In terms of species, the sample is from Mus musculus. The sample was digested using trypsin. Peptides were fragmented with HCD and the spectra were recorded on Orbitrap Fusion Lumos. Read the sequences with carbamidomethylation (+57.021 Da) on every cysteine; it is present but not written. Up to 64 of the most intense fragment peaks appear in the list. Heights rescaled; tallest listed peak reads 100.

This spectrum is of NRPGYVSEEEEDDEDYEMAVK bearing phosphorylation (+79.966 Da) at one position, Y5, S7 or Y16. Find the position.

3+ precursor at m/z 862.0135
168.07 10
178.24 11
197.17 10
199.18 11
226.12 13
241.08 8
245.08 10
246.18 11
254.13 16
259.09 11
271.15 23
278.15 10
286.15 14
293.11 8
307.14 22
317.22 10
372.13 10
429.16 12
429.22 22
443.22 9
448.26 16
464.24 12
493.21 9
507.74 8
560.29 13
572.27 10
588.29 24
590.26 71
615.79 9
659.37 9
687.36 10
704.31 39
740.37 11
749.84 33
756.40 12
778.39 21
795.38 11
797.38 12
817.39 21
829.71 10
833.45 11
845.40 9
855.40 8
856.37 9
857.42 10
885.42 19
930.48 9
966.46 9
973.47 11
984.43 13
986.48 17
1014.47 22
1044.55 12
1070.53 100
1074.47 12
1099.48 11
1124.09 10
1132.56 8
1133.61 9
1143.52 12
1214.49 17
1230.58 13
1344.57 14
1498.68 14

The modification lies on S7, hence NRPGYVS[+79.9663]EEEEDDEDYEMAVK. On the basis of b5 at 588.29 and b6 at 687.36, the site that fits is S7, not Y5. S7 fits y6 at 740.37, y8 at 984.43 and y10 at 1214.49; the alternative, Y16, fails to.

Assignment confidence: 99%
Annotated peaks: 246.18 y2, 254.13 b2-NH3, 271.15 b2, 317.22 y3, 443.22 b8-H3PO4(2+), 448.26 y4, 507.74 b9-H3PO4(2+), 560.29 a5, 572.27 b10-H3PO4(2+), 588.29 b5, 687.36 b6, 740.37 y6, 855.40 y7, 885.42 b8-H3PO4, 984.43 y8, 1014.47 b9-H3PO4, 1099.48 y9, 1143.52 b10-H3PO4, 1214.49 y10